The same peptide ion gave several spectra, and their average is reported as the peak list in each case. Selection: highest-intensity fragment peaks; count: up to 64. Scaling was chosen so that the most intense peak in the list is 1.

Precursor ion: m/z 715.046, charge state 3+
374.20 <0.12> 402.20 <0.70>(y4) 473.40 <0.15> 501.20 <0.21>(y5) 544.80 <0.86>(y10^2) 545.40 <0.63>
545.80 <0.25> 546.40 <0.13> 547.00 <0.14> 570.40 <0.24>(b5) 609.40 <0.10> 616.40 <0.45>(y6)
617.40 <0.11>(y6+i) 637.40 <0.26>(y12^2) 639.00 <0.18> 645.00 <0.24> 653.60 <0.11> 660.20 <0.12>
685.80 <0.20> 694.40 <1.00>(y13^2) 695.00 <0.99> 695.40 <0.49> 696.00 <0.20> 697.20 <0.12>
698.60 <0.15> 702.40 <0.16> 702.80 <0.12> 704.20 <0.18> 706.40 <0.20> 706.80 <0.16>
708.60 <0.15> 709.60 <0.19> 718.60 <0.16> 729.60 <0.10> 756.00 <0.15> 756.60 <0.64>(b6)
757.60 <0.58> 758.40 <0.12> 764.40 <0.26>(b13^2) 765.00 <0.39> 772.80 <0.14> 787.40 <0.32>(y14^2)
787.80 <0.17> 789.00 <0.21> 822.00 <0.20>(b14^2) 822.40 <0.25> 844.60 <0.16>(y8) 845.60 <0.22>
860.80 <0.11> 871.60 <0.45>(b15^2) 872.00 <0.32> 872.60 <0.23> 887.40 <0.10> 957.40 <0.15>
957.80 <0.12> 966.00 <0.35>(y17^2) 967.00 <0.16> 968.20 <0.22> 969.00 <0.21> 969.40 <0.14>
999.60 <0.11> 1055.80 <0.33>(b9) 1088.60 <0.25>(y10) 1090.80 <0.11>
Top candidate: VLPLFWNGQPFEVDVPGTK (0.99)
Explained intensity: 41%; Bonds covered: 9 of 18; Residues whose order the peaks leave open: V1-L2, P3-F5, G8-Q9, P10-F11, E12-V13, P16-K19

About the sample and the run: Sample origin: Danio rerio. The technique used to fragment the peptides was CID. Expect fragment mass errors of up to 0.5 m/z.